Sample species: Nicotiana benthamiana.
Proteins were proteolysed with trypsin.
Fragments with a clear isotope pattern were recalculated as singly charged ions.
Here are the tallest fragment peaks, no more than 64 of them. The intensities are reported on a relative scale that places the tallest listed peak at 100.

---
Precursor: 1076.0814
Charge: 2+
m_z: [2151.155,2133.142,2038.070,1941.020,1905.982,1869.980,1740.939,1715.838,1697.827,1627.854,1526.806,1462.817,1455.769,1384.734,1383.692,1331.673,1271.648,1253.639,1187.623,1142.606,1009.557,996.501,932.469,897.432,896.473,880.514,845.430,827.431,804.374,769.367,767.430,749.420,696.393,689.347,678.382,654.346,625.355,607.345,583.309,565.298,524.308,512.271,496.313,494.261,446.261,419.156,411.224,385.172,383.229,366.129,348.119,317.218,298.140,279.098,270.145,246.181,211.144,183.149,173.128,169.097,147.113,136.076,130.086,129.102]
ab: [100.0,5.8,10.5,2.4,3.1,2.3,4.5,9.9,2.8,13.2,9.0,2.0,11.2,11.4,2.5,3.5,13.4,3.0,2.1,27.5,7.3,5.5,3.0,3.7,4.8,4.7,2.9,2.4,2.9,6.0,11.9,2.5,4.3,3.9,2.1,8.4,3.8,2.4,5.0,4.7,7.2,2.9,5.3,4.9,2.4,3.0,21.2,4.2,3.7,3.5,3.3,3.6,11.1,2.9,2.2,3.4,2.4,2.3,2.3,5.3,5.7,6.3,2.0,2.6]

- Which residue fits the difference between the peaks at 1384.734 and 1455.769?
  A difference of 71.035 is observed; it matches alanine (A), residue mass 71.037.

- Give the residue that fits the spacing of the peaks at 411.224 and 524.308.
  Subtraction gives 113.084, which matches the residue mass of leucine or isoleucine (L/I) (113.084).

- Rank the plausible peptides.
  IPAEITAALEPIKDNEEAVK, 99%

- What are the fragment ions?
  - 147.113: y1
- 246.181: y2
- 317.218: y3
- 446.261: y4
- 689.347: y6
- 804.374: y7
- 932.469: y8
- 1142.606: y10
- 1271.648: y11
- 1384.734: y12
- 1455.769: y13
- 1526.806: y14
- 1627.854: y15
- 1740.939: y16
- 1869.980: y17
- 1941.020: y18
- 2038.070: y19
- 211.144: b2
- 411.224: b4
- 524.308: b5
- 625.355: b6
- 696.393: b7
- 767.430: b8
- 880.514: b9
- 1009.557: b10
- 1462.817: b14
- 1905.982: b18
- 129.102: y1-H2O
- 130.086: y1-NH3
- 1253.639: y11-H2O
- 607.345: b6-H2O
- 678.382: b7-H2O
- 749.420: b8-H2O
- 183.149: a2
- 383.229: a4
- 496.313: a5
- 2151.155: precursor
- 169.097: internal-PA
- 298.140: internal-PAE
- 512.271: internal-PAEIT
- 583.309: internal-PAEITA

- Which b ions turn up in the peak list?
  b2, b4, b5, b6, b7, b8, b9, b10, b14 and b18.

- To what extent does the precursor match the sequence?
  The theoretical m/z is 1076.0808, which gives an error of +0.5 ppm.

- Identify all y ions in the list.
  y1, y2, y3, y4, y6, y7, y8, y10, y11, y12, y13, y14, y15, y16, y17, y18 and y19.